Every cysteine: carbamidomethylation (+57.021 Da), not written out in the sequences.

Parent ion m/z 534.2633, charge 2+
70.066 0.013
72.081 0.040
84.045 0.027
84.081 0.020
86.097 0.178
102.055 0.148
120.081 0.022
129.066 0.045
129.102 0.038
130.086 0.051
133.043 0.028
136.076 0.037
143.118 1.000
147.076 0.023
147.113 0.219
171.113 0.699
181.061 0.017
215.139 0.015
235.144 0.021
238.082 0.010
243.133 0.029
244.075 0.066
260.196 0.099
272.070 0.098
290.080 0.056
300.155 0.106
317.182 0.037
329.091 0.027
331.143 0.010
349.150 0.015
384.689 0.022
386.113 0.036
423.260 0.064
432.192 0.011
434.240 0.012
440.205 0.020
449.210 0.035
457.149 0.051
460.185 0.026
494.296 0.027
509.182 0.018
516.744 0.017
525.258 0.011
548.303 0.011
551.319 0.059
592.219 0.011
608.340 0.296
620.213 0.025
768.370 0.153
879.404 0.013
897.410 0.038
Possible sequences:
  GLECGGAYIK | very high, 99%
Modified residues: only the fixed ones
Elemental formula: C46H74N12O15S
Calculated mass: 1066.5117 Da
Bonds covered: 8 of 9
Residues whose order the peaks leave open: G1-L2
Annotation:
- 84.05: Imm-E-H2O
- 84.08: Imm-K-NH3
- 86.10: Imm-L/I
- 102.06: Imm-E
- 129.07: int. GA
- 129.10: y1-H2O
- 130.09: y1-NH3
- 133.04: Imm-C(cam)
- 136.08: Imm-Y
- 143.12: a2
- 147.11: y1
- 171.11: b2
- 215.14: int. LE-CO
- 243.13: int. LE
- 260.20: y2
- 272.07: int. EC-H2O
- 290.08: int. EC
- 300.16: b3
- 349.15: int. GGAY
- 384.69: y7 2+
- 423.26: y3
- 432.19: a4
- 440.21: y8-H2O 2+
- 449.21: y8 2+
- 460.19: b4
- 494.30: y4
- 525.26: parent-H2O 2+
- 551.32: y5
- 608.34: y6
- 768.37: y7
- 879.40: y8-H2O
- 897.41: y8

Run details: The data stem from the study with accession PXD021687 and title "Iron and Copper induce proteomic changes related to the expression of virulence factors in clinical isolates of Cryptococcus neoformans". The sample was obtained from Cryptococcus neoformans VNI. The sample: strain: clinical isolate 2807 (VNI); material: cytoplasmic protein extract of yeast cells; medium: minimal medium. Enzyme: trypsin. Mass spectrometer: Q Exactive HF.